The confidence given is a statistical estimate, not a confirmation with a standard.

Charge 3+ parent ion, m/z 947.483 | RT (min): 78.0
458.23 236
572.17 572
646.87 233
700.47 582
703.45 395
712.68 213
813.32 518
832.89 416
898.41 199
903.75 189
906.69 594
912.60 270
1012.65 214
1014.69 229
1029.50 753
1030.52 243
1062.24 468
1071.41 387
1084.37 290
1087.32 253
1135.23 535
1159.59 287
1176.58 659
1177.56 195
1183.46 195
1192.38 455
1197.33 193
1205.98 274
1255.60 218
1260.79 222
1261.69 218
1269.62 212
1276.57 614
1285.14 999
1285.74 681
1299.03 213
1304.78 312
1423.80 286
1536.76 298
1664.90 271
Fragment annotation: 458.23 (y3) | 572.17 (y4) | 700.47 (y5) | 813.32 (y6) | 1029.50 (y8) | 1176.58 (y9) | 1304.78 (y10) | 1084.37 (y17^2) | 1159.59 (b10) | 1260.79 (b11) | 1423.80 (b12) | 712.68 (b12^2) | 1536.76 (b13) | 1664.90 (b14) | 832.89 (b14^2) | 906.69 (b15^2) | 1014.69 (b17^2) | 1071.41 (b18^2) | 1135.23 (b19^2) | 1192.38 (b20^2) | 1285.14 (b21^2) | 703.45 (b12-H2O^2) | 1062.24 (b18-H2O^2) | 1183.46 (b20-H2O^2 or b20-NH3^2) | 1205.98 (y19-H2O^2 or y19-NH3^2) | 1255.60 (y20-NH3^2 or y20-H2O^2) | 1299.03 (y21-H2O^2 or y21-NH3^2) | 1030.52 (y8 isotope) | 1177.56 (y9 isotope) | 1261.69 (b11 isotope)
Match: LLSVNFVDRDTYLQFTDLQNWPR (confidence 0.99)
Molecular formula: C130H194N34O38
Matched intensity: 79%
Backbone bonds with an ion: 12 of 22

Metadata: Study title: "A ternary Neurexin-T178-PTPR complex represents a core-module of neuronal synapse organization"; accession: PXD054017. Organisms in this study: Mus musculus and Rattus norvegicus. Sample details: material: brain membrane fraction; treatment: affinity purification with anti-NRX1-3; method: Orbitrap Elite, CID top10. The digesting enzyme was trypsin. Dissociation method: CID. Low-resolution MS/MS; allow 0.5 m/z on fragment masses.